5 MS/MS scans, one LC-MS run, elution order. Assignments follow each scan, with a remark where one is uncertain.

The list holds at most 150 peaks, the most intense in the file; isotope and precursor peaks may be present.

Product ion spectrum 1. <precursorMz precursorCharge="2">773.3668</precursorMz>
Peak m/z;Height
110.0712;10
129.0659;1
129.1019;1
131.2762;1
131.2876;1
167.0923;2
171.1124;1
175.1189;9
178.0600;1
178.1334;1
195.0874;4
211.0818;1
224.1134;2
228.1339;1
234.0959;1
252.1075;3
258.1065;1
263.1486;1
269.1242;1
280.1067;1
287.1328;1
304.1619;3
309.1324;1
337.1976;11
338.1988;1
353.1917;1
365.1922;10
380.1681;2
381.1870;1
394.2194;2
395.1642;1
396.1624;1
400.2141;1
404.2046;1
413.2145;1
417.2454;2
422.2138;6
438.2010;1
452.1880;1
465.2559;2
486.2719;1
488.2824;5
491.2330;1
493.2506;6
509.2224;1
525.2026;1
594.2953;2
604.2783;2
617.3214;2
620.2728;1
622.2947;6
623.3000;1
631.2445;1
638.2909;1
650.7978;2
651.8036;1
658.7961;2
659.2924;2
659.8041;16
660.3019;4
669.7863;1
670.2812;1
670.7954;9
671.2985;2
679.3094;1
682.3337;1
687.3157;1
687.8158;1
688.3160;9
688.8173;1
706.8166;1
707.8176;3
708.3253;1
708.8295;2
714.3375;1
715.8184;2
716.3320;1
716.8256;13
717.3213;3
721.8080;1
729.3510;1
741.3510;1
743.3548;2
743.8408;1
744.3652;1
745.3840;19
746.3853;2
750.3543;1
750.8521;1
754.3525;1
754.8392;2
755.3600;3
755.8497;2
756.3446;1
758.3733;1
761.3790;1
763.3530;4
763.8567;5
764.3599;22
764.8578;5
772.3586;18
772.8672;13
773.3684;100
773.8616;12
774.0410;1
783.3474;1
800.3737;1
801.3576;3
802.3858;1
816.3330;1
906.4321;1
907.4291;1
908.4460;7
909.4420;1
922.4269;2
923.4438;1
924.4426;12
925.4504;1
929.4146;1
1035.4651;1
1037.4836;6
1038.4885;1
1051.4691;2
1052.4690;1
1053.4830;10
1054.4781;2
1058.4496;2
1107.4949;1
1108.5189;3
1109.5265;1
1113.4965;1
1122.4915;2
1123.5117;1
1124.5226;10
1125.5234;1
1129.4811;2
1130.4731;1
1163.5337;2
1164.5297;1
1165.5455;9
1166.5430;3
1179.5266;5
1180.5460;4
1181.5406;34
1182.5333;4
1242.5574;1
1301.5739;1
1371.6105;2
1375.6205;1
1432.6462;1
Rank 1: unknown
Measured neutral mass: 1544.719 Da

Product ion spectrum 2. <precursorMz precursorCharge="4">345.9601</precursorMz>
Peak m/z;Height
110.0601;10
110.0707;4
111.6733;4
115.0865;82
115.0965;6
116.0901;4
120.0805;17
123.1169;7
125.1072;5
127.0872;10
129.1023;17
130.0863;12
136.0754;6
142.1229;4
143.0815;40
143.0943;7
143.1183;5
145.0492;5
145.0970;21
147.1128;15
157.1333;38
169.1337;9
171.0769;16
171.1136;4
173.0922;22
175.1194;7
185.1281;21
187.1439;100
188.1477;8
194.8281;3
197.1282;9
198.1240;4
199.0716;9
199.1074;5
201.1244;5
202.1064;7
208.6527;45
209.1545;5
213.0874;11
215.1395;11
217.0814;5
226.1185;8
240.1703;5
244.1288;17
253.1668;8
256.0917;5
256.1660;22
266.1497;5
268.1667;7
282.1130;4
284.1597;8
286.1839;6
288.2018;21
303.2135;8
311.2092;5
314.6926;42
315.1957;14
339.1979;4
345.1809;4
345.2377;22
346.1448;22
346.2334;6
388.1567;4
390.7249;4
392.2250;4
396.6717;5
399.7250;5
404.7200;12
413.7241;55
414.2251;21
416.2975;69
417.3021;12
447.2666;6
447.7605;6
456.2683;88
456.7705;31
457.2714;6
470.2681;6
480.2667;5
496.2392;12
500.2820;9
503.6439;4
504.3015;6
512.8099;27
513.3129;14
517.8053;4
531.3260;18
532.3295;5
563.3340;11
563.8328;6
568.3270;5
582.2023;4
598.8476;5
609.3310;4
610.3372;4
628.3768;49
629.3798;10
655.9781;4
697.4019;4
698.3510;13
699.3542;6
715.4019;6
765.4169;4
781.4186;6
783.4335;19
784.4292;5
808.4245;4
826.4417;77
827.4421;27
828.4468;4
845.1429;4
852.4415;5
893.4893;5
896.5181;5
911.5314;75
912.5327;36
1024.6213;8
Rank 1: IAATILT[Dehydrated]SPDLRK (0.80) / IAATILTS[Dehydrated]PDLRK (0.10)
The doubt is over which residue is modified.
Measured neutral mass: 1379.811 Da
Peak assignments (best match): int. AA-CO (115.0865), int. AA-CO isotope (116.0901), y(1)-H2O (129.1023), y(1)-NH3 (130.0863), int. AA (143.0815), int. AT-CO (145.0970), y(1) (147.1128), a(2) (157.1333), int. LT[Dehydrated]-CO (169.1337), int. T[Dehydrated]S (171.0769), int. AT (173.0922), b(2) (185.1281), int. TI-CO (187.1439), int. TI-CO isotope (188.1477), int. LT[Dehydrated] (197.1282), y(3)++ (208.6527), y(3)++ isotope (209.1545), int. PD (213.0874), int. TI (215.1395), int. AAT-H2O (226.1185), int. AAT (244.1288), b(3) (256.1660), int. LT[Dehydrated]S-H2O (266.1497), int. LT[Dehydrated]S (284.1597), y(2)-NH3 (286.1839), y(2) (303.2135), y(5)++ (314.6926), y(5)++ isotope (315.1957), b(4)-H2O (339.1979), y(7)-H2O++ (390.7249), y(7)++ (399.7250), y(3) (416.2975), y(3) isotope (417.3021), y(8)-H2O++ (447.2666), y(8)-NH3++ (447.7605), y(8)++ (456.2683), y(8)++ isotope (456.7705), y(8)++ 2nd isotope (457.2714), y(9)-NH3++ (504.3015), y(9)++ (512.8099), y(4)-H2O (513.3129), y(4) (531.3260), y(4) isotope (532.3295), y(10)++ (563.3340), y(10)++ isotope (563.8328), y(11)++ (598.8476), y(5) (628.3768), y(5) isotope (629.3798), y(6)-H2O (697.4019), y(6) (715.4019), y(7)-NH3 (781.4186), y(8) (911.5314), y(8) isotope (912.5327), y(9) (1024.6213)

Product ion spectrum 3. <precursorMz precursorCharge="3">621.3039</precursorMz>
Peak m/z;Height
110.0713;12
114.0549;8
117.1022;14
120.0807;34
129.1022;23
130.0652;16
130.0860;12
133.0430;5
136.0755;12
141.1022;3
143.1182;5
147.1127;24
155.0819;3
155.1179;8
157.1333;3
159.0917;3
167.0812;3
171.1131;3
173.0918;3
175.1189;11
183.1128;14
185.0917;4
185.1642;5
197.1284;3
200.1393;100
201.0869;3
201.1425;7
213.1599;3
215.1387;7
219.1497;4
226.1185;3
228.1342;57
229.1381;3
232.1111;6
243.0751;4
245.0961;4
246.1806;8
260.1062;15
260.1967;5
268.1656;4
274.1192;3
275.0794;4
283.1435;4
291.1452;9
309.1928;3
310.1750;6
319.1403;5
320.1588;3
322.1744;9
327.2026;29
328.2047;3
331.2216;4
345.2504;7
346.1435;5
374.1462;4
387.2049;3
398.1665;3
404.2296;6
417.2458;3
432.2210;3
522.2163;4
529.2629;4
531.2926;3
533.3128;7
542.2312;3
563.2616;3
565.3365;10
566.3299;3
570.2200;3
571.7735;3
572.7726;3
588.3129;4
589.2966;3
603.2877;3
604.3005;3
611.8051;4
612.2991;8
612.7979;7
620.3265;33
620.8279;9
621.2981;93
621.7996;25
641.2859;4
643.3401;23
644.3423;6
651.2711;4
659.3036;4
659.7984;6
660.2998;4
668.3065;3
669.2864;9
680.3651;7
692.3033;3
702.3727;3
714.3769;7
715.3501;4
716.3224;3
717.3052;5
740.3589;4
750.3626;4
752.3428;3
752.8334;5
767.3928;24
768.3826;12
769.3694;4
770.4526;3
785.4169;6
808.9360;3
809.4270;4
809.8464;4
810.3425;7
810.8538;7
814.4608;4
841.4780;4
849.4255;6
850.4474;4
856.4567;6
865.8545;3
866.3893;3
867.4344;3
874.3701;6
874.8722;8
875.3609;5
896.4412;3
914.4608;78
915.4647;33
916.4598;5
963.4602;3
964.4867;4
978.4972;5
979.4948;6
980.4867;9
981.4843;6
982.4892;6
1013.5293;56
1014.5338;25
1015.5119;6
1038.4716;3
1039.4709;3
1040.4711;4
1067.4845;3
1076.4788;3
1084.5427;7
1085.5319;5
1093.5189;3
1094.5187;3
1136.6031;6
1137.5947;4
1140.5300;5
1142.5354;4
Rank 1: GGGFLPM[Oxidation]TPMAAAPEGNVK with an M+1 precursor (0.90) / GGGFLP[Oxidation]MTPMAAAPEGNVK with an M+1 precursor (0.05)
The doubt is over which residue is modified.
Explained intensity: 16% | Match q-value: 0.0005 | Measured neutral mass: 1860.890 Da (M+1 peak) | Order not shown by the fragments: G1-F4, P6-T8, P9-M10, P14-E15, G16-N17
Peak assignments (best match): imm(F) (120.0807), y(1)-H2O (129.1022), y(1)-NH3 (130.0860), y(1) (147.1127), y(2) (246.1806), a(4) (291.1452), b(4) (319.1403), y(6)++ (322.1744), a(5) (404.2296), y(4) (417.2458), b(5) (432.2210), y(5)-NH3 (529.2629), y(6) (643.3401), y(6) isotope (644.3423), y(7) (714.3769), y(14)++ (715.3501), y(8)-NH3 (768.3826), y(8) (785.4169), y(9) (856.4567), b(11) (1076.4788), y(11) (1084.5427)

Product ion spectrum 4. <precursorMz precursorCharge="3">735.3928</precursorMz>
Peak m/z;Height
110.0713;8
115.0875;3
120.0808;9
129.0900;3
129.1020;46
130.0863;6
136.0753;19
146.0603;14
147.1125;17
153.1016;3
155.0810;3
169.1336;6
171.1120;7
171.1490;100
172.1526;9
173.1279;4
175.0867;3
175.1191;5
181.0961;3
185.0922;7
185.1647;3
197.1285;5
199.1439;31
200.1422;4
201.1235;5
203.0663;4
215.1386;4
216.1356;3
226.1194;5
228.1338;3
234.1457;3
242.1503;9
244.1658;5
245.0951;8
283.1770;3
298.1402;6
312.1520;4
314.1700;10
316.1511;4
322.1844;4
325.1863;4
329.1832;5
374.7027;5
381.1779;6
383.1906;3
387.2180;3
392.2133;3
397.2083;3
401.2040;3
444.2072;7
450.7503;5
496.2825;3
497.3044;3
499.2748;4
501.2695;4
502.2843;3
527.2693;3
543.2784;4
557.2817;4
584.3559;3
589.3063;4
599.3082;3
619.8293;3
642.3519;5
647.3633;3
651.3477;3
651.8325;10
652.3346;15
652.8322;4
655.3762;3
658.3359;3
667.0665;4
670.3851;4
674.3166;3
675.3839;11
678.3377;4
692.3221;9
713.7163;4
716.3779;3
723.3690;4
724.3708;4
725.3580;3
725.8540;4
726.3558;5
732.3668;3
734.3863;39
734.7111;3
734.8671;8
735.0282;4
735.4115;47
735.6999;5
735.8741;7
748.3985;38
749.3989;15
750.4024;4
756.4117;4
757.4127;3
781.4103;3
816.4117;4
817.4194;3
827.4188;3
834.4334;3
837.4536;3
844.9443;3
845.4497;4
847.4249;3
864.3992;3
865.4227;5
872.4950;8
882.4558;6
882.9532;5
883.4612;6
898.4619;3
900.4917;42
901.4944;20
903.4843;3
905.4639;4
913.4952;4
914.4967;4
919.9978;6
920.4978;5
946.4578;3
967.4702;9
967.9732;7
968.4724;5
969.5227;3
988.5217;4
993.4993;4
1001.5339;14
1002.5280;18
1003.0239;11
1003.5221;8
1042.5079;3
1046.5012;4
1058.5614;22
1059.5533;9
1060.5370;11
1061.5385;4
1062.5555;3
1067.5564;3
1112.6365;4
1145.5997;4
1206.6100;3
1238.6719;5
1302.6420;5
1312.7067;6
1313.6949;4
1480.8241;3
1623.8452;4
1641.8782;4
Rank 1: LLREYPQPM[Oxidation]GPGVPSLEFR with an M+2 precursor (0.90)
Explained intensity: 26% | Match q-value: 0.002 | Measured neutral mass: 2203.157 Da (M+2 peak) | Order not shown by the fragments: L1-Y5, P6-Q7, P11-G12, S15-L16
Peak assignments: imm(F) (120.0808), imm(Y) (136.0753), y(1) (175.1191), y(3)++ (226.1194), y(2) (322.1844), b(5)-H2O++ (329.1832), y(6)++ (374.7027), b(7)++ (450.7503), b(8)++ (499.2748), y(9)++ (501.2695), y(12)-CH4SO++ (619.8293), y(5) (651.3477), y(12)++ (651.8325), y(12)++ isotope (652.3346), y(12)++ 2nd isotope (652.8322), b(5) (675.3839), b(12)++ (678.3377), parent+++ (734.7111), y(6) (748.3985), y(6) isotope (749.3989), y(6) 2nd isotope (750.4024), a(7) (872.4950), b(7)-NH3 (883.4612), b(7) (900.4917), b(7) isotope (901.4944), y(9) (1001.5339), y(10) (1058.5614), y(12) (1302.6420)

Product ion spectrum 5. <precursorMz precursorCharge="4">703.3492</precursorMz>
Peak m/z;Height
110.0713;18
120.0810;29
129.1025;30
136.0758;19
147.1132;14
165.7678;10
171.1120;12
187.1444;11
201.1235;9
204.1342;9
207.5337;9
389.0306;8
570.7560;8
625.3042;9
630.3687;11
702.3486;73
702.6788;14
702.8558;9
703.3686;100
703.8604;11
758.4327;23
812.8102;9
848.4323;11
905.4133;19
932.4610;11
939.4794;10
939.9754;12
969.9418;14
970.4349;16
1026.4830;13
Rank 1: LRVFNQLEDELNSHEHELC[Carbamidomethyl]WLK with an M+1 precursor (0.90)
Explained intensity: 36% | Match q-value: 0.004 | Measured neutral mass: 2809.368 Da (M+1 peak) | Order not shown by the fragments: L1-N5, D9-H16, E17-L21
Peak assignments: imm(H) (110.0713), imm(F) (120.0810), y(1)-H2O (129.1025), y(1) (147.1132), b(5) (630.3687), b(6) (758.4327), y(6) (848.4323), y(14)++ (905.4133), y(15)++ (969.9418), y(15)++ isotope (970.4349), y(16)++ (1026.4830)

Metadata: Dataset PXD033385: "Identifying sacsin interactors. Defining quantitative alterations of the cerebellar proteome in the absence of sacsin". Organisms in this study: Homo sapiens and Mus musculus. Mouse cerebellum lysed in 8 M urea, in-solution trypsin digestion, label-free nLC-ESI-MS/MS on Orbitrap Exploris 480; sacsin immunoprecipitation eluates from differentiated SH-SY5Y cells analysed on Q Exactive HF. Sample conditions: strain: C57BL/6; material: cerebellum; genotype: Sacs knockout; extract: whole tissue lysate (8 M urea); method: Orbitrap Exploris 480. Proteins were cut into peptides with trypsin. Fragmentation type: HCD.